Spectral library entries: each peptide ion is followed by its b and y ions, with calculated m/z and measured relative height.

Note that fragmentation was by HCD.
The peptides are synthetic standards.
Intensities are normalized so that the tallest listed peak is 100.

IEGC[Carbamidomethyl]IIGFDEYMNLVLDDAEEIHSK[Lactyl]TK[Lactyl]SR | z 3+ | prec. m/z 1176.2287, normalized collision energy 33
175.1190 32 "y1"
243.1339 45 "b2"
262.1510 13 "y2"
300.1554 21 "b3"
462.2671 12 "y3"
563.3148 24 "y4"
715.3677 14 "y11^2"
743.3756 14 "b7"
763.4308 20 "y5"
772.8812 9 "y12^2"
850.4629 93 "y6"
886.9367 21 "y14^2"
987.5218 100 "y7"
1050.0344 14 "y17^2"
1100.6058 28 "y8"
1115.5547 16 "y18^2"
1134.5135 8 "b10"
1229.6484 26 "y9"
1261.6075 12 "y20^2"
1319.1211 12 "y21^2"
1358.6910 21 "y10"
1392.6553 10 "y22^2"
1421.1660 37 "y23^2"
1429.7281 37 "y11"
1477.7080 20 "y24^2"
1544.7551 44 "y12"
1659.7820 45 "y13"
1772.8661 57 "y14"
1871.9346 32 "y15"

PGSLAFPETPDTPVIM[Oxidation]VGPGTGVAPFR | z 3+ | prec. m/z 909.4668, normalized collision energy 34
155.0815 12 "b2"
175.1190 63 "y1"
322.1874 11 "y2"
355.1976 12 "b4"
419.2401 15 "y3"
426.2347 10 "b5"
490.2773 8 "y4"
573.3031 30 "b6"
646.3671 20 "y6"
799.3985 7 "b8"
900.4462 14 "b9"
901.4890 59 "y9"
958.5105 100 "y10"
1057.5789 25 "y11"
1213.5735 20 "b12"
1409.6947 17 "b14"

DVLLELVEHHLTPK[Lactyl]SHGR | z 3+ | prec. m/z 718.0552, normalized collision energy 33
175.1190 46 "y1"
215.1026 100 "b2"
328.1867 56 "b3"
377.2037 7 "y6^2"
441.2708 8 "b4"
456.2314 13 "y4"
552.7991 11 "y9^2"
621.3286 28 "y10^2"
685.8499 14 "y11^2"
735.3840 22 "y12^2"
753.4002 78 "y6"
791.9261 35 "y13^2"
854.4479 54 "y7"
856.4474 86 "y14^2"
912.9894 89 "y15^2"
967.5320 37 "y8"
969.5314 54 "y16^2"
1104.5908 54 "y9"
1241.6498 12 "y10"
1370.6924 11 "y11"

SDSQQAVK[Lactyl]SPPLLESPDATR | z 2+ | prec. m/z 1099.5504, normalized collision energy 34
175.1190 12 "y1"
203.0663 5 "b2"
347.2037 23 "y3"
418.1569 4 "b4"
546.2155 7 "b5"
559.2834 11 "y5"
617.2526 18 "b6"
646.3155 24 "y6"
716.3210 7 "b7"
775.3581 9 "y7"
888.4421 8 "y8"
1001.5262 4 "y9"
1098.5790 11 "y10"
1195.6317 100 "y11"
1282.6637 65 "y12"
1482.7799 40 "y13"
1581.8483 14 "y14"
1652.8854 10 "y15"

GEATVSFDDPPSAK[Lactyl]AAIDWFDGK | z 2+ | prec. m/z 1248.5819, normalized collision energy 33
147.1128 8 "y1"
187.0713 35 "b2"
204.1343 35 "y2"
258.1085 30 "b3"
319.1612 34 "y3"
359.1561 34 "b4"
458.2245 9 "b5"
466.2296 39 "y4"
545.2566 4 "b6"
652.3090 48 "y5"
739.3698 8 "y13^2"
767.3359 63 "y6"
787.8961 41 "y14^2"
880.4199 25 "y7"
922.3788 4 "b9"
951.4570 41 "y8"
1022.4942 42 "y9"
1089.5049 3 "b20^2"
1116.4844 2 "b11"
1222.6102 25 "y10"
1293.6473 14 "y11"
1380.6794 13 "y12"
1474.6697 2 "b14"
1477.7322 30 "y13"
1574.7849 100 "y14"
1689.8119 8 "y15"
1729.8279 2 "b17"
1804.8389 4 "y16"

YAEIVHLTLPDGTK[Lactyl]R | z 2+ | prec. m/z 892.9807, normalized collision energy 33
175.1190 42 "y1"
235.1077 46 "b2"
364.1503 98 "b3"
477.2344 27 "b4"
533.3042 100 "y4"
576.3028 12 "b5"
605.3329 8 "y10^2"
648.3311 5 "y5"
713.3617 30 "b6"
745.3839 60 "y6"
826.4457 18 "b7"
858.4680 23 "y7"
927.4935 7 "b8"
959.5156 77 "y8"
1072.5997 51 "y9"
1209.6586 51 "y10"
1308.7271 17 "y11"

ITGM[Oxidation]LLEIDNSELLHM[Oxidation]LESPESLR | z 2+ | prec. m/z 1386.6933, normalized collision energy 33
175.1190 41 "y1"
215.1390 7 "b2"
272.1605 14 "b3"
288.2030 8 "y2"
375.2350 24 "y3"
419.1959 70 "b4"
504.2776 34 "y4"
532.2800 45 "b5"
601.3304 66 "y5"
645.3640 13 "b6"
688.3624 100 "y6"
774.4066 32 "b7"
817.4050 62 "y7"
887.4907 6 "b8"
930.4891 58 "y8"
943.4517 9 "y16^2"
1064.5150 10 "y18^2"
1077.5245 33 "y9"
1214.5834 48 "y10"
1327.6675 15 "y11"
1440.7516 11 "y12"
1656.8262 9 "y14"
1770.8690 9 "y15"
1885.8960 13 "y16"
1998.9801 12 "y17"

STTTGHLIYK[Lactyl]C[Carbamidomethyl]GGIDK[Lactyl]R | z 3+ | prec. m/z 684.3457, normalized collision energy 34
175.1190 44 "y1"
189.0870 12 "b2"
375.2350 83 "y2"
490.2620 28 "y3"
585.2627 24 "b6"
603.3461 9 "y4"
660.3675 24 "y5"
698.3468 39 "b7"
717.3890 100 "y6"
811.4308 31 "b8"
974.4942 38 "b9"

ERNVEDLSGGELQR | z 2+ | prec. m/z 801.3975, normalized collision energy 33
175.1190 100 "y1"
286.1510 28 "b2"
303.1775 9 "y2"
416.2616 18 "y3"
499.2623 6 "b4"
602.3256 4 "y5"
628.3049 14 "b5"
659.3471 10 "y6"
736.8762 34 "y13^2"
743.3318 62 "b6"
746.3792 22 "y7"
856.4159 6 "b7"
859.4632 73 "y8"
974.4902 30 "y9"
1057.4908 6 "b10"
1103.5327 22 "y10"
1186.5334 22 "b11"
1202.6012 11 "y11"
1299.6176 10 "b12"
1316.6440 20 "y12"
1427.6761 9 "b13"

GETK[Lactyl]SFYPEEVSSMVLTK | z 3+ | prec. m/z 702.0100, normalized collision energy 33
147.1128 31 "y1"
187.0713 16 "b2"
248.1605 35 "y2"
288.1190 7 "b3"
288.1372 3 "b5^2"
361.2445 35 "y3"
460.3130 28 "y4"
488.2351 3 "b4"
575.2672 5 "b5"
591.3535 14 "y5"
610.3156 30 "y11^2"
670.3063 3 "b11^2"
678.3855 36 "y6"
691.8472 6 "y12^2"
722.3356 14 "b6"
765.4175 100 "y7"
864.4859 48 "y8"
885.3989 11 "b7"
993.5285 46 "y9"
1122.5710 27 "y10"
1219.6239 32 "y11"
1240.5369 3 "b10"

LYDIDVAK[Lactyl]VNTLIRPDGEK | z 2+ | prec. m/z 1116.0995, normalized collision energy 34
147.1128 68 "y1"
277.1547 41 "b2"
392.1816 100 "b3"
701.3577 46 "y6"
1241.6848 55 "y11"
1441.8009 82 "y12"
1512.8380 76 "y13"